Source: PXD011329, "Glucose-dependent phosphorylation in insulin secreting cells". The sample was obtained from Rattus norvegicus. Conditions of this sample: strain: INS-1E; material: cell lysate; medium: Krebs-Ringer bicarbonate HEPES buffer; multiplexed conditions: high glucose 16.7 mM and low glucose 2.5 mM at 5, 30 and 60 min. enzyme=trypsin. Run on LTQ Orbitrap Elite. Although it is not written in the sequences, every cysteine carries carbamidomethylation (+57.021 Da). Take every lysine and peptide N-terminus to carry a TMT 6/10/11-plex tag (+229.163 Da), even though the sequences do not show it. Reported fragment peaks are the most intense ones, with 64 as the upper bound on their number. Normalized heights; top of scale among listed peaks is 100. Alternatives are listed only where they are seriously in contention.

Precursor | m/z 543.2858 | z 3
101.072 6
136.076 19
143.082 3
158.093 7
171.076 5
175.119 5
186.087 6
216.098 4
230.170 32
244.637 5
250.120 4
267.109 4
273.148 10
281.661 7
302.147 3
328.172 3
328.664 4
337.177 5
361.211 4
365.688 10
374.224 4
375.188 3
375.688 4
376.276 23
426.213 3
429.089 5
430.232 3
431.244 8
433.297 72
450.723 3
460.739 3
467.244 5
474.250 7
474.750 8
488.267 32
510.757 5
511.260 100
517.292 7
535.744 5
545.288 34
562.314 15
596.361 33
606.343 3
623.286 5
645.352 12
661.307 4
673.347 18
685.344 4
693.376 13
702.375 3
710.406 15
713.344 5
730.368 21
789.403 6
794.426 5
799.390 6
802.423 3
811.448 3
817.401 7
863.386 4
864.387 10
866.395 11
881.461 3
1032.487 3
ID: GSGGGQGSTNYGK (99%)
PTMs: only the fixed ones
Molecular formula: C62[13C]8H112N18[15N]2O24
Precursor mass error: -0.7 ppm
Cleavages seen: 11 of 12
Peak annotations:
376.276	y1
433.297	y2
596.361	y3
710.406	y4
811.448	y5
374.224	b2
431.244	b3
488.267	b4
545.288	b5
673.347	b6
730.368	b7
817.401	b8
1032.487	b10
693.376	y4-NH3
794.426	y5-NH3
881.461	y6-NH3
713.344	b7-NH3
799.390	b8-H2O
517.292	a5
645.352	a6
702.375	a7
789.403	a8
158.093	int(GQ-CO)
186.087	int(GQ)
216.098	int(TN)
101.072	immonium Q
136.076	immonium Y
230.170	tag ion